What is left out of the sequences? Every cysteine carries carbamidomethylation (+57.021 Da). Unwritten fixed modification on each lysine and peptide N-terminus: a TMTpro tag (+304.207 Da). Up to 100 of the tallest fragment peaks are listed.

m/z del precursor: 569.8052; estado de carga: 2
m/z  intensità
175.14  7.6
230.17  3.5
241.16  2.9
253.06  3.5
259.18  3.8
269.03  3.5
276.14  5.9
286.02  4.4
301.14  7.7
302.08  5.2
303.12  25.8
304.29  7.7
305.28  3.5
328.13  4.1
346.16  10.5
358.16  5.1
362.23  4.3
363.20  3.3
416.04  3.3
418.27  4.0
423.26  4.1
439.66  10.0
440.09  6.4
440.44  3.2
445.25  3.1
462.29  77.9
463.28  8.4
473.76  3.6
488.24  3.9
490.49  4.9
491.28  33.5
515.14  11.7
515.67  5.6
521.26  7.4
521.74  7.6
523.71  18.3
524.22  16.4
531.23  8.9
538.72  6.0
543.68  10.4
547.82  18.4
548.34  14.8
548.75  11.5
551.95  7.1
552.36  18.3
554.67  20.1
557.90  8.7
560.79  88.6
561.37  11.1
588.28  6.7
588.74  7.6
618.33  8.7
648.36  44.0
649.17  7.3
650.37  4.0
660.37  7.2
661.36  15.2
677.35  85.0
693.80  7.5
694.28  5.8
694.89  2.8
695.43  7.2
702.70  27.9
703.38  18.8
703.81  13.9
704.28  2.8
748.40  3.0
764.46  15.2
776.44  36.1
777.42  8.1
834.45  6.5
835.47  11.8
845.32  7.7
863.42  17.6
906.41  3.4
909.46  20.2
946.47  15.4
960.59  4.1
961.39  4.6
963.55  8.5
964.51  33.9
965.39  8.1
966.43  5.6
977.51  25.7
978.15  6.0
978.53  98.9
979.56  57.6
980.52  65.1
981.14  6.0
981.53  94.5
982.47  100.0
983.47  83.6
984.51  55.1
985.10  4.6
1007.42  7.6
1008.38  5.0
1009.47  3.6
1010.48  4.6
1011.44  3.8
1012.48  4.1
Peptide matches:
#1 GEGEVSTR (0.99)
PTMs: only the fixed ones
Elemental formula: C40[13C]7H80N12[15N]2O18
Precursor error: +0.7 ppm
Bond coverage: 7 of 7
Source protein: Putative ROK-family transcriptional regulator (KY5_0858c, A0A291Q308)
Protein positions: 9-16
Taxon: Streptomyces formicae
Neutral mass: 1137.596 Da
Peak annotations: 175.14 is y1; 276.14 is y2; 363.20 is y3; 462.29 is y4; 648.36 is y6; 777.42 is y7; 362.23 is b1; 491.28 is b2; 548.34 is b3; 677.35 is b4; 776.44 is b5; 863.42 is b6; 964.51 is b7; 259.18 is y2-NH3; 346.16 is y3-NH3; 445.25 is y4-NH3; 946.47 is b7-H2O; 748.40 is a5; 835.47 is a6; 560.79 is p-H2O++; 649.17 is y6 isotope; 965.39 is b7 isotope

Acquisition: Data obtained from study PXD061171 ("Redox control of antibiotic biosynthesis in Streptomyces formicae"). Sampled organism(s): Streptomyces formicae. Recorded for this sample: material: whole-cell biomass; medium: SFM agar; time: 5 days growth. Enzyme used for proteolysis: trypsin. For these measurements the instrument was Orbitrap Eclipse and fragmentation was done by CID. Low-resolution MS/MS; allow 0.5 m/z on fragment masses.